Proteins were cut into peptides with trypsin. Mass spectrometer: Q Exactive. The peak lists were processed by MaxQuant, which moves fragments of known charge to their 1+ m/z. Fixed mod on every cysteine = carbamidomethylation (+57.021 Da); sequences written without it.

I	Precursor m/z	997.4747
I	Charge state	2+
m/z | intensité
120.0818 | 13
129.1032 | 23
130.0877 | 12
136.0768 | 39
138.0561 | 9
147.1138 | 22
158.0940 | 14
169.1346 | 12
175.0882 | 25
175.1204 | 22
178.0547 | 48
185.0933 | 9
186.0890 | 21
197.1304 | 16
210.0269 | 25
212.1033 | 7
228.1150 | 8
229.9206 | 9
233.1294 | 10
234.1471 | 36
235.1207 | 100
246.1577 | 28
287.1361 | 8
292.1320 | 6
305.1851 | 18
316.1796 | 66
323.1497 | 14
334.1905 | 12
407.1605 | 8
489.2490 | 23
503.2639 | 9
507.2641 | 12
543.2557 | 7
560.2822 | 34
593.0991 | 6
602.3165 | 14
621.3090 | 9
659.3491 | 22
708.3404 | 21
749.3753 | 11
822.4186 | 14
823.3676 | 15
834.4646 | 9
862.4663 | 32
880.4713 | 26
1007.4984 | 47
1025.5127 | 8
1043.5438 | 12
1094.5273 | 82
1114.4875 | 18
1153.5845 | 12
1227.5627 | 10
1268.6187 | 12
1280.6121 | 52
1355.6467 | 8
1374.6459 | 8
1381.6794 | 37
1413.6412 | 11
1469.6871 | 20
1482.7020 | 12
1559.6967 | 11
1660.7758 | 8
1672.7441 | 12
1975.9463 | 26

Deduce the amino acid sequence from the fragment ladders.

In neutral form, the 2+ precursor at m/z 997.4747 has a mass of 1992.935 Da.

For the y series, read from the C-terminus and start from water plus a proton (19.018):
y1 147.1138: +128.0960 = K
y2 234.1471: +87.0333 = S
y3 305.1851: +71.0380 = A
y 507.2641: +202.0790 = a mass that would fit A + M, or T + T
y 621.3090: +114.0449 = N
y 708.3404: +87.0314 = S
y 823.3676: +115.0272 = D
y 1114.4875: +291.1199 = a mass that would fit Q + Y
y 1227.5627: +113.0752 = L/I
y 1374.6459: +147.0832 = F
y 1660.7758: +286.1299 = a gap of unknown composition
The last y ion falls 333.17 short of MH+, which corresponds to a mass that would fit F + W

The b-ion series, read from the N-terminus, with a start of 1.007 (one proton):
b2 235.1207: +234.1134 = a mass that would fit A + Y, or F + S, or H + P
b3 334.1905: +99.0698 = V
b 880.4713: +546.2808 = a gap of unknown composition
b 1043.5438: +163.0725 = Y

Joining the ladders at b 1043.5438 and y 823.3676: 128.04 = Q

The steps fix {234.1134}V{286.1299}FLYQDSN{202.0790}ASK, where a mass stands for residues that they leave open. Read L as L or I.

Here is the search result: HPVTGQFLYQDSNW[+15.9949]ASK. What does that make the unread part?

Gap 234.1134 -> HP (234.112)
Gap 286.1299 -> TGQ (286.128)
Gap 202.0790 -> W[+15.9949] (202.074)
The peptide's calculated mass is 1992.933 Da.

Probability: 90%
Fragment matches: imm. F 120.0818 | y1-18 129.1032 | y1-17 130.0877 | imm. Y 136.0768 | y1 147.1138 | internal GQ-28 158.0940 | internal PV-28 169.1346 | internal GQ 186.0890 | internal PV 197.1304 | y2 234.1471 | b2 235.1207 | internal TGQ 287.1361 | internal YQ 292.1320 | y3 305.1851 | b3-18 316.1796 | b3 334.1905 | internal YQD 407.1605 | y4-18 489.2490 | y4 507.2641 | b6-18 602.3165 | y5 621.3090 | y6 708.3404 | b7-18 749.3753 | y7 823.3676 | b8-18 862.4663 | b8 880.4713 | b9-18 1025.5127 | b9 1043.5438 | y9 1114.4875 | b10-18 1153.5845 | y10 1227.5627 | b11-18 1268.6187 | b12-18 1355.6467 | y11 1374.6459 | b13-18 1469.6871 | y14 1660.7758 | b14-17 1672.7441